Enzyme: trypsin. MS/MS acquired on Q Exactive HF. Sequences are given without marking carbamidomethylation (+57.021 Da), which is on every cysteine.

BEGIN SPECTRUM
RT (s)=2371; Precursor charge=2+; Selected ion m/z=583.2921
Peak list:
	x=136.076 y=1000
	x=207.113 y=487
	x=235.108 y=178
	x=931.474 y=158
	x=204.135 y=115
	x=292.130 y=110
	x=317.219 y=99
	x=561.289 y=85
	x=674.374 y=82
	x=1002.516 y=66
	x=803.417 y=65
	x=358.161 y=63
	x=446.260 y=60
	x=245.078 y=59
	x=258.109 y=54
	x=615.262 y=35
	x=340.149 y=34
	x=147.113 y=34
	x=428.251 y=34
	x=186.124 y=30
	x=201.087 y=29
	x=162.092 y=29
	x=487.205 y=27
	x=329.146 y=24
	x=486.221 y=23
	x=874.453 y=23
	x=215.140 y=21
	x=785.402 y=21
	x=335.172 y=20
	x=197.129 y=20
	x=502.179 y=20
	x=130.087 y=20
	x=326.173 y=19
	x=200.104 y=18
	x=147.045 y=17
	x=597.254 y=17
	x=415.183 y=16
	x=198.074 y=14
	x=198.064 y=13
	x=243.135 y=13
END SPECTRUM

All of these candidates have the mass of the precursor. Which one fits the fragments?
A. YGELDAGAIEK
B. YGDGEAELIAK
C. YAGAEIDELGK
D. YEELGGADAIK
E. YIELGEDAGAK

Select C (YAGAEIDELGK). b and y ion matches: 2 for A, 2 for B, 12 for C, 3 for D and 2 for E.

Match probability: 0.99
Fragment assignments: 136.08 (Y immonium), 207.11 (a2), 235.11 (b2), 931.47 (y9), 204.14 (y2), 292.13 (b3), 317.22 (y3), 561.29 (y5), 674.37 (y6), 1002.52 (y10), 803.42 (y7), 358.16 (int(EID)), 446.26 (y4), 245.08 (int(DE)), 258.11 (int(GAE)), 340.15 (int(EID-H2O)), 147.11 (y1), 428.25 (y4-H2O), 186.12 (y2-H2O), 201.09 (int(AE)), 487.21 (int(EIDE)), 329.15 (int(AGAE)), 874.45 (y8), 215.14 (int(EI-CO)), 785.40 (y7-H2O), 130.09 (y1-NH3), 200.10 (int(AGA)), 415.18 (int(DELG)), 243.14 (int(EI))